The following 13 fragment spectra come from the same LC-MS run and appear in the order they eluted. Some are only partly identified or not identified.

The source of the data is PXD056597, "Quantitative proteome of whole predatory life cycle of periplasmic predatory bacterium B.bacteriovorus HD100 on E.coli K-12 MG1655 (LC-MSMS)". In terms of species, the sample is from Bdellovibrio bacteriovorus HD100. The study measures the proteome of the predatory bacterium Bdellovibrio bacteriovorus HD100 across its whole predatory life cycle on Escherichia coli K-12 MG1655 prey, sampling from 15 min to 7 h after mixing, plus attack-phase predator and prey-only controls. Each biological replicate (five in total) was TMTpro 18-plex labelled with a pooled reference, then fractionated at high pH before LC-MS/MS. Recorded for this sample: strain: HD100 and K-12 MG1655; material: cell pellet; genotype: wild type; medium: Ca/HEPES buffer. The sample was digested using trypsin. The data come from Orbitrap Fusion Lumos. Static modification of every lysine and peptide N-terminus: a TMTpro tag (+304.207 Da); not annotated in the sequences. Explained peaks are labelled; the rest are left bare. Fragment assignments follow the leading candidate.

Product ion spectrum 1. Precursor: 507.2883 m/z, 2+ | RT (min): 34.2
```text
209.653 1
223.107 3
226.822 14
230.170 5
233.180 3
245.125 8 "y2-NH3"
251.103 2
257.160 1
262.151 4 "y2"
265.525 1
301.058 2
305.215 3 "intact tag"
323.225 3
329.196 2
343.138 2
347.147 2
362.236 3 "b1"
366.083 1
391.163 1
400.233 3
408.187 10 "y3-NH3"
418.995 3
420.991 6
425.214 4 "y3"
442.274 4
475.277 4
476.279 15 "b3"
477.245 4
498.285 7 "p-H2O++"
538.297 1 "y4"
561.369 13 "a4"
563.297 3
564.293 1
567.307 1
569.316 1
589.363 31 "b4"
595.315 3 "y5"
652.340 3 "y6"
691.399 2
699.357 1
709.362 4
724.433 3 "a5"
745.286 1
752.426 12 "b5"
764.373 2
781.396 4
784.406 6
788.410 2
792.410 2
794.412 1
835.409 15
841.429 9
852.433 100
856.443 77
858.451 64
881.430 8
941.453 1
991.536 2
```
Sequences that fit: {"GGGIYSR": "98%"}
Mods: only the fixed ones; Formula: C38[13C]7H73N11[15N]2O13; Calculated mass: 1012.5626 Da

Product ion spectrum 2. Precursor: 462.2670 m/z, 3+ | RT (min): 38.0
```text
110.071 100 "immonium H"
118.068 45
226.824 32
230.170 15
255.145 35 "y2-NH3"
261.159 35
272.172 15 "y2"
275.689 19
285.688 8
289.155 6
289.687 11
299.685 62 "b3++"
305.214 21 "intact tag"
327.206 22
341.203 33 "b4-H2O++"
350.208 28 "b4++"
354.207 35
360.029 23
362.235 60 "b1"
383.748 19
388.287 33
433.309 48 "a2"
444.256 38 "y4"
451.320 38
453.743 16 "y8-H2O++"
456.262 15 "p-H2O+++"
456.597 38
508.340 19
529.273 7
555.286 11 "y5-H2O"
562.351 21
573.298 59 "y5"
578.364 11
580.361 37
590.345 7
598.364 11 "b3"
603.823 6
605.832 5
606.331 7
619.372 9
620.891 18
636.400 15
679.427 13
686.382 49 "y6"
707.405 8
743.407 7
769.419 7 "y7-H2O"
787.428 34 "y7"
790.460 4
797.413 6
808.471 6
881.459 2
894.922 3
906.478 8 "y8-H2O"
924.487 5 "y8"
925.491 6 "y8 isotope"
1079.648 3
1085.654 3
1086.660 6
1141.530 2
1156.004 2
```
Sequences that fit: {"GVHTLEATPR": "99%"}
Mods: only the fixed ones; Formula: C54[13C]7H102N16[15N]2O18; Calculated mass: 1383.7795 Da

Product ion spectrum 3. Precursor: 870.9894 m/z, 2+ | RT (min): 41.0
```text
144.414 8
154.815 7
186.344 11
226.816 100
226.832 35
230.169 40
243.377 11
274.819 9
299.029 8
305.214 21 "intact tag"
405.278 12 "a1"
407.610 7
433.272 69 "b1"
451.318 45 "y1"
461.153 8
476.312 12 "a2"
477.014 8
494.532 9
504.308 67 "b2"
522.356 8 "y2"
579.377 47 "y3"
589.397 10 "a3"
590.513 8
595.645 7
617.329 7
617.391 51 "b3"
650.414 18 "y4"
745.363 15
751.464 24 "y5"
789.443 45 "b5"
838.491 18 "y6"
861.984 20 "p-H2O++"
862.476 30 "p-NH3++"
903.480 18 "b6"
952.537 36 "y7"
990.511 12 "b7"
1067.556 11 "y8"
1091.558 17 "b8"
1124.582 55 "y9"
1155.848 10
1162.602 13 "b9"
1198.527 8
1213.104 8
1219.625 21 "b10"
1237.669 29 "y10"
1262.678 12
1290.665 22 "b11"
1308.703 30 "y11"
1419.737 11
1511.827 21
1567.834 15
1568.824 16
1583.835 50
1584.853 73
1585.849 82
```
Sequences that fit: {"QAIGDNSTAGAK": "99%"}
Mods: only the fixed ones; Formula: C61[13C]14H127N17[15N]4O25; Calculated mass: 1739.9663 Da

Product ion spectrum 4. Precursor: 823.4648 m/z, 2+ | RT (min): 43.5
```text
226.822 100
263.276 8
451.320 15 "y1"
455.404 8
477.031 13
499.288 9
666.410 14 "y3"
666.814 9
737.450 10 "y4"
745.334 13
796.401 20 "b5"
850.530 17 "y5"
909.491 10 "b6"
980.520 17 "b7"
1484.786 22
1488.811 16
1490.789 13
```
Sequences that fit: {"STSTDLASQK": "90%"}
Mods: only the fixed ones; Formula: C57[13C]14H122N14[15N]4O25; Calculated mass: 1644.9180 Da

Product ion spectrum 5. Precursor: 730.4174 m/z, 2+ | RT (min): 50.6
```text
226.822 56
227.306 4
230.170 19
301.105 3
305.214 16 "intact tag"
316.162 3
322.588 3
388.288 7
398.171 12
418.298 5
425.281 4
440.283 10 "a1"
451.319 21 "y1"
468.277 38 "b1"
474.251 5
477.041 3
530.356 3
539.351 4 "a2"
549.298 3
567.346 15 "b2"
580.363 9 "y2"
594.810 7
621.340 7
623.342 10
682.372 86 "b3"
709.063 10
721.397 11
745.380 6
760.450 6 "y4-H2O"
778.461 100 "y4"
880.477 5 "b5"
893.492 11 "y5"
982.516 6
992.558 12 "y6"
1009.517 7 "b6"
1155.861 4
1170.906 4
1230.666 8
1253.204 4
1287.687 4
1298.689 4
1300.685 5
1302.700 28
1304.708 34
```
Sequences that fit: {"YVDPTEK": "98%"}
Mods: only the fixed ones; Formula: C54[13C]14H108N10[15N]4O20; Calculated mass: 1458.8215 Da

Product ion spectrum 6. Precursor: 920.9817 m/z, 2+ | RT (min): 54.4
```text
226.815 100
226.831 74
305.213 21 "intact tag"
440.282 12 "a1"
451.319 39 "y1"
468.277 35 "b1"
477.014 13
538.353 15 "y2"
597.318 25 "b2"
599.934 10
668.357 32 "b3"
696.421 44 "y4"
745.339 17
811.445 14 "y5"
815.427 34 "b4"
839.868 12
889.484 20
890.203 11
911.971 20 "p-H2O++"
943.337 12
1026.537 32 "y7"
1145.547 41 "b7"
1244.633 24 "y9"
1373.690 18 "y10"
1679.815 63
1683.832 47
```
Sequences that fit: {"YEAFSQDGTSK": "99%"}
Mods: only the fixed ones; Formula: C69[13C]14H127N15[15N]4O27; Calculated mass: 1839.9500 Da

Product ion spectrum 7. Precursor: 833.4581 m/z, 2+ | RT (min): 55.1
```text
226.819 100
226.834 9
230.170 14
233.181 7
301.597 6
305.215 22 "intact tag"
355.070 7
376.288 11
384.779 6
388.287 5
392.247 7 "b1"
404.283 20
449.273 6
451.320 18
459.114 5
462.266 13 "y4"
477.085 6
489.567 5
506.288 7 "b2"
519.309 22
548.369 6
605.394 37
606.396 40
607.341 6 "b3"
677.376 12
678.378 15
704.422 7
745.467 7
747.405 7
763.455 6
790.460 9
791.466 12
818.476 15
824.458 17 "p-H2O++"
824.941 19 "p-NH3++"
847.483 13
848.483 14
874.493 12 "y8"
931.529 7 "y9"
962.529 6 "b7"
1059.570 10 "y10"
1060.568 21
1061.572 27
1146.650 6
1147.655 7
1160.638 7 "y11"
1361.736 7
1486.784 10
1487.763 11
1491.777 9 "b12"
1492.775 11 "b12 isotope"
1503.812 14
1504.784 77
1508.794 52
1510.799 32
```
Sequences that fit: {"SNTQGGLIESSLR": "90%"}
Mods: only the fixed ones; Formula: C63[13C]7H121N19[15N]2O25; Calculated mass: 1664.9018 Da
Probably co-isolated: VDGTLGPDGPK (2+, m/z 832.48): 451.320 -> y1, 519.309 -> b2, 548.369 -> y2, 605.394 -> y3, 677.376 -> b4, 790.460 -> b5, 847.483 -> b6

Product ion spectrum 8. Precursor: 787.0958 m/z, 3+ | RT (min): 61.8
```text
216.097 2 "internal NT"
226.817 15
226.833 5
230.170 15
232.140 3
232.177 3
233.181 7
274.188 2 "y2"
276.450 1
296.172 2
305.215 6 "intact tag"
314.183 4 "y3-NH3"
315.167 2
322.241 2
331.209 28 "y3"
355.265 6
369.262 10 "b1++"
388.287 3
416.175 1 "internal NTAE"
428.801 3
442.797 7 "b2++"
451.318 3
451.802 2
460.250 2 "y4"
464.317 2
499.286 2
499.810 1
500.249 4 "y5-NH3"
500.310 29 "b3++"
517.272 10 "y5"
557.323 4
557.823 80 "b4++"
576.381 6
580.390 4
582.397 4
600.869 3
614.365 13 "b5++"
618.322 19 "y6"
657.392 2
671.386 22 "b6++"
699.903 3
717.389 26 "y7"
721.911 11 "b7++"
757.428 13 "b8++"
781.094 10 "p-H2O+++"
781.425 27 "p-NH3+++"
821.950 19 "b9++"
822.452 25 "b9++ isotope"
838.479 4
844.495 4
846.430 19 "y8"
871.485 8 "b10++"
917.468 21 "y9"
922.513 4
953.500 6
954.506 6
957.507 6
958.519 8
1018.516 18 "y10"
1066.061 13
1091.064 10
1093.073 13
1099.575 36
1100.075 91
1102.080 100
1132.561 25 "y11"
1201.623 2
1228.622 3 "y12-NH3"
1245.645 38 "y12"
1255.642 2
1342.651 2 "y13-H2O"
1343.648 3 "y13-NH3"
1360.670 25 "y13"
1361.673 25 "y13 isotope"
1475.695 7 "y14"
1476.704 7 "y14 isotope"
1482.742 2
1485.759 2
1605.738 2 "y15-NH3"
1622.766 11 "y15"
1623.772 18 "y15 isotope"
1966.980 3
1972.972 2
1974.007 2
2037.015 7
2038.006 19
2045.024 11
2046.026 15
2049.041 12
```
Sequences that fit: {"KFDDINTAEVTGEGVR": "99%"}
Mods: only the fixed ones; Formula: C90[13C]14H169N23[15N]4O34; Calculated mass: 2358.2676 Da

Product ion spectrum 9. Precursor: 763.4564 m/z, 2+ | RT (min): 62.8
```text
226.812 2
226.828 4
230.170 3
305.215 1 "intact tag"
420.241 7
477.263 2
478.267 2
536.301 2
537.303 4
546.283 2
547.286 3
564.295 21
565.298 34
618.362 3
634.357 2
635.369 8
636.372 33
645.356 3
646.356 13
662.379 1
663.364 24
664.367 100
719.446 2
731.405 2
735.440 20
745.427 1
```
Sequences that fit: {"NIIEEATK": "60%"}

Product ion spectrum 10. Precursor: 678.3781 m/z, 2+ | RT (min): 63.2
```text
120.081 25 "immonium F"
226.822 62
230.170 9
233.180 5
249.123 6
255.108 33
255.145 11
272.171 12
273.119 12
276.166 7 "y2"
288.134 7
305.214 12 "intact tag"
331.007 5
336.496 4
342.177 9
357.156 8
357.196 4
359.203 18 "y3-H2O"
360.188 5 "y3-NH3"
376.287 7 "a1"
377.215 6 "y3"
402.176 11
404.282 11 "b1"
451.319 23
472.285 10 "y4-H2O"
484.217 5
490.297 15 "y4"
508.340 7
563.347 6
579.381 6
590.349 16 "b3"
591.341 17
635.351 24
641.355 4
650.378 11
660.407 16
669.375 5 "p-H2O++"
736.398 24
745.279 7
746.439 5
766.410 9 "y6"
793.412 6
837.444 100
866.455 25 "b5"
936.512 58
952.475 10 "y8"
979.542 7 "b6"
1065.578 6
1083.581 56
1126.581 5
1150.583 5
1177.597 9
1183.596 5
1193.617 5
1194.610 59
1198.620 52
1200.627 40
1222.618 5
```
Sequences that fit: {"VGEFEITTR": "99%"}
Mods: only the fixed ones; Formula: C54[13C]7H99N13[15N]2O19; Calculated mass: 1354.7417 Da

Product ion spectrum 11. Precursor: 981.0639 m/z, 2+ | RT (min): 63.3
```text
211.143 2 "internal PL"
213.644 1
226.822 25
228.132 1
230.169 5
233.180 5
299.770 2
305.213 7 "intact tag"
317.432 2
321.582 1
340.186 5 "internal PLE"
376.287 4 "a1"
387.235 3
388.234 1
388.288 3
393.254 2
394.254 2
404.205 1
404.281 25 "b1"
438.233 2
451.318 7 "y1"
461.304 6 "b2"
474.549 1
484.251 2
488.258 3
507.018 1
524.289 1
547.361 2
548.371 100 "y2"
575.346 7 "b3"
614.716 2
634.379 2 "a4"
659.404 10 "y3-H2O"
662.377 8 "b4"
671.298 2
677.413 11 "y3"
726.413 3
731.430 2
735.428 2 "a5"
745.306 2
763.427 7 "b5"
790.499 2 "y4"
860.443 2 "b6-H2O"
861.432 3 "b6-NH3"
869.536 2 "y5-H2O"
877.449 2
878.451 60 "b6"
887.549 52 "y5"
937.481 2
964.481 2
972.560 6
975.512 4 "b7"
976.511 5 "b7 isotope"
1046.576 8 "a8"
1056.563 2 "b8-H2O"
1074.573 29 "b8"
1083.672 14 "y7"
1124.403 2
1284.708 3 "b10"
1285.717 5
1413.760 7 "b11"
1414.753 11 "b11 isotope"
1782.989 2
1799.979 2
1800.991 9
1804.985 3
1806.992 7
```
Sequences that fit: {"VGNSTDPVPLEPK": "99%"}
Mods: only the fixed ones; Formula: C75[13C]14H147N17[15N]4O27; Calculated mass: 1960.1126 Da

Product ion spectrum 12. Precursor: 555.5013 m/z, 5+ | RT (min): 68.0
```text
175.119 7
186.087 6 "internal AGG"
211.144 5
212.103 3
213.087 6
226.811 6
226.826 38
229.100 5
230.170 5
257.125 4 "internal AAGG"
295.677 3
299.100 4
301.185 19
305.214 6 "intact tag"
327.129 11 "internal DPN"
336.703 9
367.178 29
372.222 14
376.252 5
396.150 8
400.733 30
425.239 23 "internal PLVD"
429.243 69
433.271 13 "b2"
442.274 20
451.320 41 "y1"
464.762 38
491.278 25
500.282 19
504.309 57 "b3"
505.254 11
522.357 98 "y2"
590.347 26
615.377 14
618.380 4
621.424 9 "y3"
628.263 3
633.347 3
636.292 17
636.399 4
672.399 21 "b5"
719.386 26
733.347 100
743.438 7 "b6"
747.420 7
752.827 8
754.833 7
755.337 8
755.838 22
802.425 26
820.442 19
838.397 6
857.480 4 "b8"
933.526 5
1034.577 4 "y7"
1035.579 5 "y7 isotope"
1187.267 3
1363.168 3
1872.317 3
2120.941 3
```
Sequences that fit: {"GAAPAAGGAAAGGMPLVDPNDSVAK": "90%"}
Mods: only the fixed ones; Formula: C107[13C]14H199N29[15N]4O38S; Calculated mass: 2772.4726 Da

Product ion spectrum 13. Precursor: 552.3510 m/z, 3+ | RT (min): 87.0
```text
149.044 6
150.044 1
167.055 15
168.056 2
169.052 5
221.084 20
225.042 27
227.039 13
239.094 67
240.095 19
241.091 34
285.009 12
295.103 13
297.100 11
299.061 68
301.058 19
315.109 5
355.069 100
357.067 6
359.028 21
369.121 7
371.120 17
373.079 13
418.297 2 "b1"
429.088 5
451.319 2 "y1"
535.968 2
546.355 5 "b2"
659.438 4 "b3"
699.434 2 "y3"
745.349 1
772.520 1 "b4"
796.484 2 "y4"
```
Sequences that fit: {"LQLLSPFTK": "90%"}
Mods: only the fixed ones; Formula: C66[13C]14H133N13[15N]4O19; Calculated mass: 1654.0315 Da